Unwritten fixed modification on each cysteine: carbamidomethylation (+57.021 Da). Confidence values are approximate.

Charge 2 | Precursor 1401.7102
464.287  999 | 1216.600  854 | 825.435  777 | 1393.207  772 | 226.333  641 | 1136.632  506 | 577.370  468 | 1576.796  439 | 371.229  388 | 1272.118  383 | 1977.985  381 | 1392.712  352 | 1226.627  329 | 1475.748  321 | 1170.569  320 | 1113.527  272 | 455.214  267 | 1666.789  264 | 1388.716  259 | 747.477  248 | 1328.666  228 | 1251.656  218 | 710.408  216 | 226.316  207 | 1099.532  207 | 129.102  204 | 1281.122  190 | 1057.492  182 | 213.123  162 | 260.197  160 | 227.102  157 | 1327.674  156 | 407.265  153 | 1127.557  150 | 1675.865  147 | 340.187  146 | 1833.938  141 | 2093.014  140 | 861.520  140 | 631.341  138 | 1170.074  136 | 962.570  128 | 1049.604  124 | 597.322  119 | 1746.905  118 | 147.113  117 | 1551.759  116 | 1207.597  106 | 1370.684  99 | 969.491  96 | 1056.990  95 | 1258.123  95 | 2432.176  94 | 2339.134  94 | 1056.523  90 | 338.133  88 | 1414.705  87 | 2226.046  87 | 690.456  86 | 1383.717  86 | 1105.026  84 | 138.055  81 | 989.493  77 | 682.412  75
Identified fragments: 147.113 y1 +K; 260.197 y2 +I; 407.265 y3 +F; 464.287 y4 +G; 577.370 y5 +I; 690.456 y6 +L; 747.477 y7 +G; 861.520 y8 +N; 962.570 y9 +T; 1049.604 y10 +S; 1136.632 y11 +S; 1251.656 y12 +D; 1388.716 y13 +H; 1475.748 y14 +S; 1576.796 y15 +T; 1675.865 y16 +V; 1746.905 y17 +A; 1833.938 y18 +S; 1977.985 y20 +GS; 989.493 y20^2+; 2093.014 y21 +D; 2432.176 y24 +PEL; 1216.600 y24^2+; 1281.122 y25^2+ +E; 371.229 b3 +KIE; 597.322 b5 +PE; 710.408 b6 +L; 825.435 b7 +D; 969.491 b9 +GS; 1056.523 b10 +S; 1127.557 b11 +A; 1226.627 b12 +V; 1327.674 b13 +T; 1414.705 b14 +S; 1551.759 b15 +H; 1666.789 b16 +D; 1056.990 b21^2+; 2226.046 b22 +L; 1113.527 b22^2+; 2339.134 b23 +I; 1170.074 b23^2+; 1272.118 b25^2+ +GF; 1328.666 b26^2+ +I; 129.102 y1-H2O; 1207.597 y24-H2O^2+; 1105.026 b22-NH3^2+; 682.412 a6; 1392.712 p-H2O^2+; 1393.207 p-NH3^2+; 227.102 int EP; 340.187 int IEP; 455.214 int PELD; 1057.492 b21^2+ isotope; 1170.569 b23^2+ isotope
Possible identities:
#1 KIEPELDGSSAVTSHDSSTNGLIGFIK, almost certain
Elemental formula: C121H196N32O44 | Error: -0.9 ppm | Explained intensity: 88% | Bonds covered: 23 of 26 | Protein: Glucose-6-phosphate isomerase (Gpi, Q6P6V0) | Residues: 524-550 | Species: Rattus norvegicus | Precursor neutral mass: 2801.406 Da | Order taken from the database: K1-I2, P4-E5, G8-S9

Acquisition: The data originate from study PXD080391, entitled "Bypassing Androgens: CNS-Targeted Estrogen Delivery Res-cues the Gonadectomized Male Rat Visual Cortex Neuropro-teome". Sample origin: Rattus norvegicus. The sample: strain: Brown Norway; material: visual cortex; treatment: orchiectomy. The proteins had been digested by trypsin. Instrument: Orbitrap Exploris 480.